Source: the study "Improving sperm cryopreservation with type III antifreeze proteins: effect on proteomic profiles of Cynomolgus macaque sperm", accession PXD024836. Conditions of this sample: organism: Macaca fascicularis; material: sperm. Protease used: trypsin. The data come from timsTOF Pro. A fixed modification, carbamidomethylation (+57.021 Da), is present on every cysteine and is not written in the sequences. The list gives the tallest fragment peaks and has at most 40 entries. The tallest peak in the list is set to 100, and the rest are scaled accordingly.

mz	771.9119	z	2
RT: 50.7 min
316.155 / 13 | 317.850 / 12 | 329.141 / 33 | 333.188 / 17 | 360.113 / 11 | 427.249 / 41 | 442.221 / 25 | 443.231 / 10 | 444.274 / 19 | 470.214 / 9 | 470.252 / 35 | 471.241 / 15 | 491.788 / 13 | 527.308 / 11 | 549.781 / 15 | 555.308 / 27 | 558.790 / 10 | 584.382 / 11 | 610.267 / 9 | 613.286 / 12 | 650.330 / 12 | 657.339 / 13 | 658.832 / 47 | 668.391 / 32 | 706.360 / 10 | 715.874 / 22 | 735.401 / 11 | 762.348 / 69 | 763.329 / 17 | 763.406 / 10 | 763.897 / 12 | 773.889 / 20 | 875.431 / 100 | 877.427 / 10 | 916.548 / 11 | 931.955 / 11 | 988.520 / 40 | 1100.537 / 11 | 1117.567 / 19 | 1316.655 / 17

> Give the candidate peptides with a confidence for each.
LIAEQLLYEHWK (0.99)

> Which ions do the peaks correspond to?
875.431,y6
762.348,y5
658.832,y10^2
427.249,b4
988.520,y7
470.252,y3
329.141,internal AEQ
668.391,b6
555.308,b5
333.188,y2
1316.655,y10
549.781,y8-H2O^2
650.330,y10-NH3^2
558.790,y8^2
706.360,y11-H2O^2
763.406,p-NH3^2

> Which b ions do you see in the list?
b4, b5 and b6.

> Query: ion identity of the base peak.
At m/z 875.431: y6, corresponding to the last 6 residues (LYEHWK), charge 1+.

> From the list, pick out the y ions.
y2, y3, y5, y6, y7, y8 and y10.